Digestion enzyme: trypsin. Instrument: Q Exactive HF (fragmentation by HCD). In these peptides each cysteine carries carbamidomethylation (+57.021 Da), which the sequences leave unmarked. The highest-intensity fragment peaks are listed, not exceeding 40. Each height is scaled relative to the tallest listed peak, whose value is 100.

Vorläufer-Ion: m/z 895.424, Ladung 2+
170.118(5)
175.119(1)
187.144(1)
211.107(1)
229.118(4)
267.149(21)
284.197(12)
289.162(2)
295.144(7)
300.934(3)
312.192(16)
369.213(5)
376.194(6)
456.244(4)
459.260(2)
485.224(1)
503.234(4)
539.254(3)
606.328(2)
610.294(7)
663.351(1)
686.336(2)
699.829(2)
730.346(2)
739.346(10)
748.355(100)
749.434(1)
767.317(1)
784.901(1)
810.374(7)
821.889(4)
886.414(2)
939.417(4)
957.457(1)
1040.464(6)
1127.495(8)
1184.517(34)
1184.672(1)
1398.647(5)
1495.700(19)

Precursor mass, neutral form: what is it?
With 1.00728 as the proton mass, (m/z − 1.00728) × 2 = 1788.833 Da.

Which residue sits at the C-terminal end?
Arginine, written R.

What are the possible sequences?
1) FFPK[hydroxyisobutyryl]GSTEAEAYSGGR (highly likely, 90%)

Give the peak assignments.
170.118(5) unknown
175.119(1) y1
187.144(1) unknown
211.107(1) unknown
229.118(4) unknown
267.149(21) a2
284.197(12) internal PK[hydroxyisobutyryl]-28
289.162(2) y3
295.144(7) b2
300.934(3) unknown
312.192(16) internal PK[hydroxyisobutyryl]
369.213(5) internal PK[hydroxyisobutyryl]G
376.194(6) y4
456.244(4) internal PK[hydroxyisobutyryl]GS
459.260(2) internal FPK[hydroxyisobutyryl]
485.224(1) unknown
503.234(4) unknown
539.254(3) y5
606.328(2) b4
610.294(7) y6
663.351(1) b5
686.336(2) internal PK[hydroxyisobutyryl]GSTE
699.829(2) y13(2+)
730.346(2) unknown
739.346(10) unknown
748.355(100) y14(2+)
749.434(1) unknown
767.317(1) unknown
784.901(1) unknown
810.374(7) y8
821.889(4) y15(2+)
886.414(2) p-18(2+)
939.417(4) y9
957.457(1) unknown
1040.464(6) y10
1127.495(8) y11
1184.517(34) y12
1184.672(1) unknown
1398.647(5) y13
1495.700(19) y14

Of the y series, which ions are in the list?
y1, y3, y4, y5, y6, y8, y9, y10, y11, y12, y13, y14 and y15.

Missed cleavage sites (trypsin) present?
None were missed.

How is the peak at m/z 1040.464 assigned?
At m/z 1040.464 the ion is y10, which denotes the last 10 residues (TEAEAYSGGR), charge 1+.